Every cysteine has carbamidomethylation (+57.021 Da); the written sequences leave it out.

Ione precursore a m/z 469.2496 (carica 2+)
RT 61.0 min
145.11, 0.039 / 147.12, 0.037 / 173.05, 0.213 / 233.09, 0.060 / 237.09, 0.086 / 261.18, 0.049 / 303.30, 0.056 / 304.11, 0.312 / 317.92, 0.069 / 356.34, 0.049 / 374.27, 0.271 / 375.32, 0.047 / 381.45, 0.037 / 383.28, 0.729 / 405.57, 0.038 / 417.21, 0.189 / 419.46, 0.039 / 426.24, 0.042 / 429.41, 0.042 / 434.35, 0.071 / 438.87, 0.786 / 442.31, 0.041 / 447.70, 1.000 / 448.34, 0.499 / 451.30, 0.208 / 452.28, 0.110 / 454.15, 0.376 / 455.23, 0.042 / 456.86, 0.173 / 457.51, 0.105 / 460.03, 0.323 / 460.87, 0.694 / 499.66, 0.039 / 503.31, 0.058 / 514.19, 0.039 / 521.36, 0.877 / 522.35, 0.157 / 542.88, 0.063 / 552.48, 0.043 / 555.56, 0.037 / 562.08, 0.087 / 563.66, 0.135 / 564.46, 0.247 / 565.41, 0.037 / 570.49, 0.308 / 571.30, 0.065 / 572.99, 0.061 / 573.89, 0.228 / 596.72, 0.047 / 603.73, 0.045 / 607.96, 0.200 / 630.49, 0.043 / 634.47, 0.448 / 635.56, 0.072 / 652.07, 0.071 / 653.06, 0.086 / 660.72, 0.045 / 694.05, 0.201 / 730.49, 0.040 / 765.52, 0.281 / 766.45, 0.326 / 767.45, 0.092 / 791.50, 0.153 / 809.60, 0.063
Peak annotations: y1 +K at 147.12 | y2 +R at 303.30 | y3 +A at 374.27 | y4 +F at 521.36 | y4++ at 261.18 | y5 +L at 634.47 | y6 +M at 765.52 | y6++ at 383.28 | b1 +[Carbamyl]-E at 173.05 | b2 +M at 304.11 | b3 +L at 417.21 | b6 +FAR at 791.50 | y3-H2O at 356.34 | y4-H2O at 503.31 | a1 at 145.11 | p-H2O++ at 460.03 | y3 13C at 375.32 | y4 13C at 522.35 | y5 13C at 635.56
Peptide: [Carbamyl]-EMLFARK - good, 90%
Calculated monoisotopic mass: 936.4851 Da
Error: -0.5 ppm
Matched intensity: 38%
From protein: GTP pyrophosphokinase YjbM (yjbM, O31611)
Protein positions: 91-97
Species: Bacillus subtilis
Order taken from the database: none

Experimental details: Sample from Bacillus subtilis subsp. subtilis str. 168. The sample was digested using trypsin. Fragmentation | CID. Fragments were measured at unit resolution, so match them within 0.5 m/z.